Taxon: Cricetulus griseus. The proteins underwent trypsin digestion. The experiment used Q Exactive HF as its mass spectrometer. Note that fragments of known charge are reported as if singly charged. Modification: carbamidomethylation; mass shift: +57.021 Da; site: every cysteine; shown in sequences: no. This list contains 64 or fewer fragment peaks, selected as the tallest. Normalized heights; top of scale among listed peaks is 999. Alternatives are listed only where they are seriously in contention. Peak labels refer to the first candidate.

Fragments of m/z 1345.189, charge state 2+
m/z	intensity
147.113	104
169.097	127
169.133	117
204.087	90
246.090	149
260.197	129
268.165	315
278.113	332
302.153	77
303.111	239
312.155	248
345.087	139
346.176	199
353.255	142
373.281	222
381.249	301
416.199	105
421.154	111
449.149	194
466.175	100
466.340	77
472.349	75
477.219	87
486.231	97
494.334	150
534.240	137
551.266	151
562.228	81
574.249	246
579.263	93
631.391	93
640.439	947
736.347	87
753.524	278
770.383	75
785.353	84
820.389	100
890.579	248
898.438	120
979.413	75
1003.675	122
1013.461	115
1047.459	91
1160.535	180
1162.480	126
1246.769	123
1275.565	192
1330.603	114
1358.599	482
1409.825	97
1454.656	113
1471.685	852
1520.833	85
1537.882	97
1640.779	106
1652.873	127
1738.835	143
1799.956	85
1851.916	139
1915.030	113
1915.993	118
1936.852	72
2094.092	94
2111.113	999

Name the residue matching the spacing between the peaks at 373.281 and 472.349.
Subtraction gives 99.068, which matches the residue mass of valine (V) (99.068).

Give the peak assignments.
147.113: y1 +K
260.197: y2 +L
373.281: y3 +I
472.349: y4 +V
640.439: y6 +PA
753.524: y7 +L
890.579: y8 +H
1003.675: y9 +L
1246.769: y11 +NE
1409.825: y12 +Y
1537.882: y13 +Q
1799.956: y15 +FD
2111.113: y18 +PVD
278.113: b2 +YN
466.175: b4 +MG
579.263: b5 +L
1936.852: b16
1520.833: y13-NH3
2094.092: y18-NH3
449.149: b4-NH3
562.228: b5-NH3
551.266: a5
169.097: internal PA
246.090: internal NM
268.165: internal GLP
302.153: internal MGL
303.111: internal NMG
312.155: internal PVD
381.249: internal LPAV
416.199: internal NMGL
494.334: internal PAVIL
574.249: internal PVDFD

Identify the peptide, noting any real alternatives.
YNMGLPVDFDQYNELHLPAVILK, near certain

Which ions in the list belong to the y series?
y1, y2, y3, y4, y6, y7, y8, y9, y11, y12, y13, y15 and y18.

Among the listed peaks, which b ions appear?
b2, b4, b5 and b16.

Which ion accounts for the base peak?
It is y18 at m/z 2111.113: the last 18 residues (PVDFDQYNELHLPAVILK), charge 1+.

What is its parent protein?
Rho GTPase-activating protein 1 (Arhgap1, G3GYJ1), residues 297 to 319.